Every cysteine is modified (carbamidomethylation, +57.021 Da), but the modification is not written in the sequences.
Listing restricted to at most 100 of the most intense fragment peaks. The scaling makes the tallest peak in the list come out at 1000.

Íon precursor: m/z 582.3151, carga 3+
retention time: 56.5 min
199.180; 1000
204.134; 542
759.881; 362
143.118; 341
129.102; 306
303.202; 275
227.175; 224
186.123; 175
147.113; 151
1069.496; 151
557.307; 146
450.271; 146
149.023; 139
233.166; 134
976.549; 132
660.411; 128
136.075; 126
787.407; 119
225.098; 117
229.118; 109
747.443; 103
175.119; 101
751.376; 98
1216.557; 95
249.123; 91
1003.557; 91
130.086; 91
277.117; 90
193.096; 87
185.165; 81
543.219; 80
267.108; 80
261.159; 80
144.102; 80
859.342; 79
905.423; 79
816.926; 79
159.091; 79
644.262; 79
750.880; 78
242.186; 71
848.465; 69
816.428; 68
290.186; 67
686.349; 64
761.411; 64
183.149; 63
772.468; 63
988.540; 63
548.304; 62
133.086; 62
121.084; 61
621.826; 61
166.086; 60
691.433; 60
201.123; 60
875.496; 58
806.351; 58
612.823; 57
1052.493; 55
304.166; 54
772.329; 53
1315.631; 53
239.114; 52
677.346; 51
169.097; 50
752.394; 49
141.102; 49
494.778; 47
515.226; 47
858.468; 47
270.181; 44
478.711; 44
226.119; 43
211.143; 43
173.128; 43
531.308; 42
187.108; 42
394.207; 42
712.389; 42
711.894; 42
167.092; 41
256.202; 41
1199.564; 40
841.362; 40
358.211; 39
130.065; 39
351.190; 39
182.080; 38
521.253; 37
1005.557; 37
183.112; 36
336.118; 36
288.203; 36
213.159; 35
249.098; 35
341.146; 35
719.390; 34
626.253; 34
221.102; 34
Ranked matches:
1) IIFEEHTQSPLFVGK, probability 75%
2) IIFEEHTQSPIFVGK, probability 20%
The I/L forms fit the peaks equally well.
Neutral mass: 1743.923 Da
Labelled peaks (best match): y1-H2O 129.102, y1-NH3 130.086, y1 147.113, internal-PL-CO 183.149, y2-H2O 186.123, y2-NH3 187.108, a2 199.180, y2 204.134, internal-PL 211.143, internal-HT-H2O 221.102, b2 227.175, internal-IF-CO 233.166, internal-HT 239.114, internal-EH-H2O 249.098, internal-FE-CO 249.123, internal-IF 261.159, internal-EH 267.108, internal-FE 277.117, y3 303.202, internal-FVG 304.166, internal-PLF 358.211, y4 450.271, internal-FEEH 543.219, y10-H2O 2+ 548.304, y10 2+ 557.307, y11-H2O 2+ 612.823, y11 2+ 621.826, y6 660.411, y12-H2O 2+ 677.346, y12 2+ 686.349, y7 747.443, y13-H2O 2+ 750.880, b6-H2O 751.376, y13 2+ 759.881, y14 2+ 816.428, y14 2+ isotope 816.926, y8-NH3 858.468, y8 875.496, y9 976.549

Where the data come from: Recorded for this sample: genotype: wild type; material: lung. Digestion protease: trypsin. These are HCD spectra.